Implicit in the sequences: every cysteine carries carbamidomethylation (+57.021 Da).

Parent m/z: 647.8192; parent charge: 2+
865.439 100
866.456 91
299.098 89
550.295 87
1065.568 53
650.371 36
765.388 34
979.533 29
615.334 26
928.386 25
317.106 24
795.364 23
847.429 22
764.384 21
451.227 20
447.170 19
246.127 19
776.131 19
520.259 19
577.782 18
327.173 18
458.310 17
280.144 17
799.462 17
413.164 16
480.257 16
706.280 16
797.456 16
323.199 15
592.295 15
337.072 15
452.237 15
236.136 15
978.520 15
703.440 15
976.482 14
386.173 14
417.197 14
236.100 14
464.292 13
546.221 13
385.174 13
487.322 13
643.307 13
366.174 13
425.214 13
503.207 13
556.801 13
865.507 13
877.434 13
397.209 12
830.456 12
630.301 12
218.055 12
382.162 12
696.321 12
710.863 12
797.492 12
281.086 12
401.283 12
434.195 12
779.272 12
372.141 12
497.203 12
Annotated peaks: y3 (451.23); y4 (550.30); y6 (764.38); y7 (865.44); y8 (978.52); y9 (1065.57); b3 (317.11); y3-NH3 (434.20); y7-H2O (847.43); b3-H2O (299.10); b4-NH3 (413.16); SITD internal (417.20)
Ranking:
  DNSITDVVEFR (0.99)
Modified residues: none; Monoisotopic mass: 1293.6201 Da; Precursor error: +2.9 ppm; Cleavages seen: 6 of 10; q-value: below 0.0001; Protein's organism: Schizosaccharomyces pombe; Residues the ladder does not order: D1-N2, D6-V7, E9-R11

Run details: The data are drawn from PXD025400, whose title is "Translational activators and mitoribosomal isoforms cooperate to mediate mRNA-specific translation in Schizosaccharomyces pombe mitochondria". Sample: Schizosaccharomyces pombe 927. Recorded for this sample: material: mitochondria; extract: anti-cMyc immunoprecipitate. Digestion of the proteins employed trypsin. Mass spectrometer: timsTOF Pro.